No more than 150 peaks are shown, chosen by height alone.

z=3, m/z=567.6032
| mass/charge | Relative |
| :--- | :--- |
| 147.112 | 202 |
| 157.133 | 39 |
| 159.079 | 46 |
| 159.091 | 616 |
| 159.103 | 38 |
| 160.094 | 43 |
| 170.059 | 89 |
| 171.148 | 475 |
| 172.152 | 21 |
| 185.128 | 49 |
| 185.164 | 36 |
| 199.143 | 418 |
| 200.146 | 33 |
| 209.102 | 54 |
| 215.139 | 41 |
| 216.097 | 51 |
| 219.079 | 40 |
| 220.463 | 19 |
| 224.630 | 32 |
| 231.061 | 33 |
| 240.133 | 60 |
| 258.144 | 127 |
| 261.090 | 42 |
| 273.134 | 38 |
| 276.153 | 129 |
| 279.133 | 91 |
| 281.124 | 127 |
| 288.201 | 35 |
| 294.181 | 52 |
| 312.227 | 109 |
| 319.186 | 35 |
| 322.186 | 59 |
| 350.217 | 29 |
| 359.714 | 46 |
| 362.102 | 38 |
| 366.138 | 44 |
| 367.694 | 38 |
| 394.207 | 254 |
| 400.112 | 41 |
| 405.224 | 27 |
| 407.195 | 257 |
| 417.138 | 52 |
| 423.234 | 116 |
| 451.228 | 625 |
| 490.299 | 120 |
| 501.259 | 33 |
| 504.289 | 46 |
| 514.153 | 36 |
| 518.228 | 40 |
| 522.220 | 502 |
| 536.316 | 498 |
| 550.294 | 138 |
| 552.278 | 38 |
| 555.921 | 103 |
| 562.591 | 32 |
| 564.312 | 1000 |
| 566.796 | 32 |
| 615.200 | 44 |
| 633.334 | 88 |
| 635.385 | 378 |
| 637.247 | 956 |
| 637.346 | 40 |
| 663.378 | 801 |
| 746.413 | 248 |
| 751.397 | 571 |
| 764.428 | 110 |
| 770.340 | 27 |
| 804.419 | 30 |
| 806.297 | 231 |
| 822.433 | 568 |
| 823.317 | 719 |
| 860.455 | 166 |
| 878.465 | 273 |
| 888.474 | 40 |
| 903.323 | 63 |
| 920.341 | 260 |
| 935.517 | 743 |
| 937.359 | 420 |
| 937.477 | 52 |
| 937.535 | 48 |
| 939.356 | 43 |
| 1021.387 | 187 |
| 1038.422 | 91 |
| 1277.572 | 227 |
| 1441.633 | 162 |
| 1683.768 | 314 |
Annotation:
147.112 y(1)
159.091 W immonium
160.094 W immonium M+1
215.139 a(2)
216.097 TN internal
231.061 DD internal
258.144 y(2)-H2O
261.090 ME internal
276.153 y(2)
362.102 DDM internal
407.195 y(3)
417.138 WDD internal
522.220 y(4)
550.294 b(5)
635.385 a(6)
637.247 y(5)
663.378 b(6)
746.413 b(7)-H2O
764.428 b(7)
806.297 y(6)-NH3
823.317 y(6)
860.455 b(8)-H2O
878.465 b(8)
920.341 y(7)-NH3
937.359 y(7)
1021.387 y(8)-NH3
1038.422 y(8)
1277.572 b(11)-NH3
1441.633 y(12)-NH3
Best match: IEHGIITNWDDMEK
Conf.: 0.99
PTMs: none; Error: +0.1 ppm; Explained intensity: 49%; Backbone bonds with an ion: 9 of 13; Observed mass: 1699.788 Da; Stretches of unproven order: I1-I5

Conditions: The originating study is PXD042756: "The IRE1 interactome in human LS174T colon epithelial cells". The sample was obtained from Homo sapiens. Affinity purification mass spectrometry in LS174T colon epithelial cells compared interaction partners of FLAG-tagged IRE1beta and IRE1alpha against empty-vector control cells. Transgene expression was induced with doxycycline, with three pulldown repeats per condition. Sample conditions: strain: LS174T; material: colon epithelial cell line. The digestion used trypsin. Measurements were performed with Q Exactive as the instrument. The peak lists were processed by MaxQuant, which moves fragments of known charge to their 1+ m/z.